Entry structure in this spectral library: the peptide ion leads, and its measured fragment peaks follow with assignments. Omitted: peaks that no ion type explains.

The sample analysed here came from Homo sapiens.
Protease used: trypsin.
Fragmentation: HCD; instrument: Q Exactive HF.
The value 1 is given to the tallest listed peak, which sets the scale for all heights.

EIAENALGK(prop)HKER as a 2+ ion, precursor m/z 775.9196
175.120: 0.404 = y_1
201.088: 0.212 = int AE
215.140: 0.640 = a_2
225.123: 0.070 = b_2-H2O
243.134: 0.281 = b_2
296.161: 0.194 = b_3-H2O
304.162: 0.177 = y_2
314.171: 0.174 = b_3
315.131: 0.179 = int AEN
386.170: 0.087 = int AENA
432.259: 0.222 = y_3
443.214: 0.075 = b_4
554.816: 0.230 = y_9^2
569.318: 0.409 = y_4
619.338: 0.195 = y_10^2
628.297: 0.127 = b_6
646.346: 0.092 = y_11-NH3^2
654.856: 0.578 = y_11^2
711.397: 0.145 = y_12^2
753.440: 0.154 = y_5
766.915: 0.729 = p-H2O^2
810.461: 1.000 = y_6
923.546: 0.674 = y_7
994.582: 0.411 = y_8
1091.595: 0.096 = y_9-NH3
1108.630: 0.477 = y_9
1237.675: 0.271 = y_10
1291.684: 0.071 = y_11-NH3
1308.708: 0.388 = y_11
Assignment confidence: 90%